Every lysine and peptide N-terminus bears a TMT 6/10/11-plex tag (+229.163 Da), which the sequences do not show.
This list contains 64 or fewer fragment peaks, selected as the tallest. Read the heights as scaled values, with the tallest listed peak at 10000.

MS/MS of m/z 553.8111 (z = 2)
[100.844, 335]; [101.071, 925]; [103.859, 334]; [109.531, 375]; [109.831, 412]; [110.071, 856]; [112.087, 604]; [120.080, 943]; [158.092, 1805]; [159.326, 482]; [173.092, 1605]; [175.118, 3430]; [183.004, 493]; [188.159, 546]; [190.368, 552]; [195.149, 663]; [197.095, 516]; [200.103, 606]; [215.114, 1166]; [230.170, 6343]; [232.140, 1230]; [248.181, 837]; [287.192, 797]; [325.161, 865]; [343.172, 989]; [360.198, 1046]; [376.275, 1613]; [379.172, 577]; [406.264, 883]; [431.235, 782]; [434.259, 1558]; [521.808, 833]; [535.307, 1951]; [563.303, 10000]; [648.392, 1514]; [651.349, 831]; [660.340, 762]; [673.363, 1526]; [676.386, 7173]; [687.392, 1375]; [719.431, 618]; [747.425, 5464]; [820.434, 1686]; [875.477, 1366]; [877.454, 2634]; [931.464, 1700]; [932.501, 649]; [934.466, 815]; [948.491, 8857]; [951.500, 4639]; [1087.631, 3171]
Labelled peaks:
563.303 b3
676.386 b4
230.170 whole tag
747.425 b5
175.118 y1
535.307 a3
158.092 y1-NH3
820.434 y7
434.259 b2
673.363 y6
648.392 a4
875.477 b6
232.140 y2
215.114 y2-NH3
360.198 y3
343.172 y3-NH3
120.080 Imm-F
101.071 Imm-Q
406.264 a2
287.192 b1
431.235 y4
932.501 b7
719.431 a5
200.103 int AQ
112.087 Imm-R-NH3
Top hit: GFEIAQGR (almost certain, 99%)
Modified residues: only the fixed ones
Formula: C46[13C]4H80N13[15N]O14
Calculated mass: 1105.6083 Da
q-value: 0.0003
Measured neutral mass: 1105.608 Da
Residues the ladder does not order: none

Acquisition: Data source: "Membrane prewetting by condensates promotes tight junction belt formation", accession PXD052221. The sample derives from Canis lupus familiaris. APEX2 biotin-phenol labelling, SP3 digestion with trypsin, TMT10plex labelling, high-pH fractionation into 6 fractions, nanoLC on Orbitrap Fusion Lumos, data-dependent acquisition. The proteins were cleaved with trypsin. Spectra were acquired on Orbitrap Fusion Lumos.